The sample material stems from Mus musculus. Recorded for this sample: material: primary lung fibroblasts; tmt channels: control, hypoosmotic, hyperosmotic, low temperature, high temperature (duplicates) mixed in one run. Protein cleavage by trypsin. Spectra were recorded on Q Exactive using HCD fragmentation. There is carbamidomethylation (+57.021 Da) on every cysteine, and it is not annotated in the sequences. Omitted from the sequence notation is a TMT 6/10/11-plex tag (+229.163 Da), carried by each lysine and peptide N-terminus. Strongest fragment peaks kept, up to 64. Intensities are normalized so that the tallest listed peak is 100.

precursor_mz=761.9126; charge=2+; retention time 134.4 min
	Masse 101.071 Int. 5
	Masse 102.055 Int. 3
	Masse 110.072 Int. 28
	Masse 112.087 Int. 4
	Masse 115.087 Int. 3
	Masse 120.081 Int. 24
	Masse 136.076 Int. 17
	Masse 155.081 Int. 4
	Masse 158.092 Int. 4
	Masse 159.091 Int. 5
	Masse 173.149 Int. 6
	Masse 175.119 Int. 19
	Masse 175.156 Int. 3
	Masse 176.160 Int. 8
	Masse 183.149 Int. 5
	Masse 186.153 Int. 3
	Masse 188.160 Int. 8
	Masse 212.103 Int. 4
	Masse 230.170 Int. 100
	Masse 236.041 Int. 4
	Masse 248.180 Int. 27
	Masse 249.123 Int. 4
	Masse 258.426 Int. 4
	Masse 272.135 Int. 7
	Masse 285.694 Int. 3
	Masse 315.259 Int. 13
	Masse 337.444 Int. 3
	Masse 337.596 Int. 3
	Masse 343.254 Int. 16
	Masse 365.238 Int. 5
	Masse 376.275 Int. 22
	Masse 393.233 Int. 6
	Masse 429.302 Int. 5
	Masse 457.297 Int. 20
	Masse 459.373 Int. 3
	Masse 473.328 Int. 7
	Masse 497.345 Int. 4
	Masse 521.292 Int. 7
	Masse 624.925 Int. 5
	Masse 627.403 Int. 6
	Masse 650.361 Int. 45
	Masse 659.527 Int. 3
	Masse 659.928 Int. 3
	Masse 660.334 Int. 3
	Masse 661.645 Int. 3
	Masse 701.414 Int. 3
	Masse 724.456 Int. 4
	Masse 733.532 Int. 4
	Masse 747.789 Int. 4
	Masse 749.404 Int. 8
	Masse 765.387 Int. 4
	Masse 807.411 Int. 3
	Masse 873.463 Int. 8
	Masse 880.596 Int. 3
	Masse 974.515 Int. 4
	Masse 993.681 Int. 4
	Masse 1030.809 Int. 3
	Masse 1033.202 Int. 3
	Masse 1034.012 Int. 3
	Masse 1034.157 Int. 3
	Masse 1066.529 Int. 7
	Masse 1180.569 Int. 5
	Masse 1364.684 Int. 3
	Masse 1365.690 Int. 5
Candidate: LNPFGN[Deamidated]TFLNR
Estimated confidence: 99%
PTMs: deamidation on N6 | Formula: C67[13C]4H108N17[15N]O19 | Theoretical neutral mass: 1521.8143 Da | Precursor mass error: -2.4 ppm | Matched intensity: 51% | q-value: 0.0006 | Observed mass: 1521.811 Da
Peak identities:
	Masse 101.071 Int. 5 ?
	Masse 102.055 Int. 3 ?
	Masse 110.072 Int. 28 ?
	Masse 112.087 Int. 4 immonium R-NH3
	Masse 115.087 Int. 3 ?
	Masse 120.081 Int. 24 immonium F
	Masse 136.076 Int. 17 ?
	Masse 155.081 Int. 4 ?
	Masse 158.092 Int. 4 y1-NH3
	Masse 159.091 Int. 5 ?
	Masse 173.149 Int. 6 ?
	Masse 175.119 Int. 19 y1
	Masse 175.156 Int. 3 ?
	Masse 176.160 Int. 8 ?
	Masse 183.149 Int. 5 ?
	Masse 186.153 Int. 3 ?
	Masse 188.160 Int. 8 ?
	Masse 212.103 Int. 4 ?
	Masse 230.170 Int. 100 cleaved tag
	Masse 236.041 Int. 4 ?
	Masse 248.180 Int. 27 ?
	Masse 249.123 Int. 4 ?
	Masse 258.426 Int. 4 ?
	Masse 272.135 Int. 7 y2-NH3
	Masse 285.694 Int. 3 ?
	Masse 315.259 Int. 13 a1
	Masse 337.444 Int. 3 ?
	Masse 337.596 Int. 3 ?
	Masse 343.254 Int. 16 b1
	Masse 365.238 Int. 5 ?
	Masse 376.275 Int. 22 ?
	Masse 393.233 Int. 6 ?
	Masse 429.302 Int. 5 a2
	Masse 457.297 Int. 20 b2
	Masse 459.373 Int. 3 ?
	Masse 473.328 Int. 7 ?
	Masse 497.345 Int. 4 ?
	Masse 521.292 Int. 7 ?
	Masse 624.925 Int. 5 ?
	Masse 627.403 Int. 6 ?
	Masse 650.361 Int. 45 y5
	Masse 659.527 Int. 3 ?
	Masse 659.928 Int. 3 ?
	Masse 660.334 Int. 3 ?
	Masse 661.645 Int. 3 ?
	Masse 701.414 Int. 3 b4
	Masse 724.456 Int. 4 ?
	Masse 733.532 Int. 4 ?
	Masse 747.789 Int. 4 ?
	Masse 749.404 Int. 8 ?
	Masse 765.387 Int. 4 y6
	Masse 807.411 Int. 3 ?
	Masse 873.463 Int. 8 b6
	Masse 880.596 Int. 3 ?
	Masse 974.515 Int. 4 b7
	Masse 993.681 Int. 4 ?
	Masse 1030.809 Int. 3 ?
	Masse 1033.202 Int. 3 ?
	Masse 1034.012 Int. 3 ?
	Masse 1034.157 Int. 3 ?
	Masse 1066.529 Int. 7 y9
	Masse 1180.569 Int. 5 y10
	Masse 1364.684 Int. 3 ?
	Masse 1365.690 Int. 5 ?